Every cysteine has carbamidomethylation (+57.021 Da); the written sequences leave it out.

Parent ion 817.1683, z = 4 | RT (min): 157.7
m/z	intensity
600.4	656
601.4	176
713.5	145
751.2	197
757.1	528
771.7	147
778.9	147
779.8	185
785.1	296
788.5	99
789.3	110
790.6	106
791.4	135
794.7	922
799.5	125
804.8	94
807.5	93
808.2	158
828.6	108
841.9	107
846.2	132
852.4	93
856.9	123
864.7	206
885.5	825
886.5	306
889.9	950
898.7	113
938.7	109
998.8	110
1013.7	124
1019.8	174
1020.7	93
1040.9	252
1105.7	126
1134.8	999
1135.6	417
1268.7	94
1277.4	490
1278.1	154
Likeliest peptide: LPPEVANLVNLM(ox)EMDISRNDIGDIPENIK [35%]; alternatively LPPEVANLVNLMEM(ox)DISRNDIGDIPENIK [25%]; alternatively none of these [40%]
Measured neutral mass: 3264.644 Da
Peak identities for the leading candidate: y5 (600.4); y6 (713.5); y7 (828.6); y8 (885.5); y9 (998.8); b15²⁺ (841.9); b16²⁺ (898.7); b20²⁺ (1134.8); b23²⁺ (1277.4); y5+i (601.4); y8+i (886.5)

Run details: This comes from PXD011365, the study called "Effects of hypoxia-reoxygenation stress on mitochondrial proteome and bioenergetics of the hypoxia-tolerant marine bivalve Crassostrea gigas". This one is from Magallana gigas. Experimental condition: material: gill mitochondria; extract: phosphoprotein-enriched mitochondrial proteins. Digestion enzyme: trypsin. Frag. method: CID. The fragment scans are low resolution (about ±0.5 m/z).